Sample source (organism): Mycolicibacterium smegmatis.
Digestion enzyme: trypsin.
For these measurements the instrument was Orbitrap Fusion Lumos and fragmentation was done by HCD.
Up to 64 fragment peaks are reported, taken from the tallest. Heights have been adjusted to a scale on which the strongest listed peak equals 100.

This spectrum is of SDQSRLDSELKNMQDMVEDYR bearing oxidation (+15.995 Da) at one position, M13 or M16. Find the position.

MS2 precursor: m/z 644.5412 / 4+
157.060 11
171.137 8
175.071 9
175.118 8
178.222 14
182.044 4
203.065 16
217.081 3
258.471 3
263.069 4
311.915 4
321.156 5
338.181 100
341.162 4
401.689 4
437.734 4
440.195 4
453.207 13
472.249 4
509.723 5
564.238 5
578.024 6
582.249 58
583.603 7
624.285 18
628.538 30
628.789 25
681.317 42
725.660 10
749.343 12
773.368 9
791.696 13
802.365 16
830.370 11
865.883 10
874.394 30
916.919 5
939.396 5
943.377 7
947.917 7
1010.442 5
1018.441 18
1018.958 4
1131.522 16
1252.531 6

Modification at M16 explains b15^2 at 874.394 and y7 at 943.377; modification at M13 does not. M16 is the site: SDQSRLDSELKNMQDM(ox)VEDYR.

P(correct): 0.95
Next best: SDQSRLDSELKNM(ox)QDMVEDYR: 0.05
Matched peaks under the best match:
- 175.071: a2
- 175.118: y1
- 203.065: b2
- 217.081: internal SE
- 263.069: internal DM(ox)
- 321.156: y2-17
- 338.181: y2
- 341.162: y5^2
- 401.689: b7^2
- 453.207: y3
- 472.249: internal SRLD
- 509.723: b9^2
- 564.238: y4-18
- 582.249: y4
- 628.538: p-64^4
- 628.789: p-64^4 13C
- 681.317: y5
- 791.696: y19^3
- 802.365: b7
- 865.883: b15-17^2
- 874.394: b15^2
- 939.396: b16-17^2
- 943.377: y7
- 947.917: b16^2
- 1018.441: b9
- 1131.522: b10